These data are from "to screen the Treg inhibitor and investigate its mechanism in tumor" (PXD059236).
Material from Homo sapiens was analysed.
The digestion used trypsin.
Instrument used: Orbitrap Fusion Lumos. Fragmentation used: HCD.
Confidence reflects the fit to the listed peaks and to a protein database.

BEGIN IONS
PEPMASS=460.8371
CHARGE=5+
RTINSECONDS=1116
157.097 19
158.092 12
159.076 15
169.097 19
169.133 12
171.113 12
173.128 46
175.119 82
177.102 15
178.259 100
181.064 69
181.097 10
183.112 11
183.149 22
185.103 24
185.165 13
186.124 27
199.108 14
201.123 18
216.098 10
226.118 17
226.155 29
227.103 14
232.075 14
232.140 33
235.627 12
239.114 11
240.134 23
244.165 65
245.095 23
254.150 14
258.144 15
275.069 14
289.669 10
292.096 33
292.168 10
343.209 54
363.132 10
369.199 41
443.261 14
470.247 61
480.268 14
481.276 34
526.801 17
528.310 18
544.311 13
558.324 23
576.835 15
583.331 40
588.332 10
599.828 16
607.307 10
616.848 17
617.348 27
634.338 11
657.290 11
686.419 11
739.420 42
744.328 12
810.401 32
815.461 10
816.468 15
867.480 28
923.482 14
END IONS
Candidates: {"ISGGNDKQGFPM(+15.99)K(+57.02)QGVLTHGR": 0.75, "ISGGNDK(+57.02)QGFPM(+15.99)KQGVLTHGR": 0.10}
What each peak is, assuming the first: 158.09 (y1-NH3); 173.13 (a2); 175.12 (y1); 183.11 (b2-H2O); 185.10 (y3++); 201.12 (b2); 232.14 (y2); 235.63 (y4++); 240.13 (b3-H2O); 258.14 (b3); 292.17 (y5++); 369.20 (y3); 470.25 (y4); 526.80 (y9++); 583.33 (y5); 739.42 (y7); 867.48 (y8)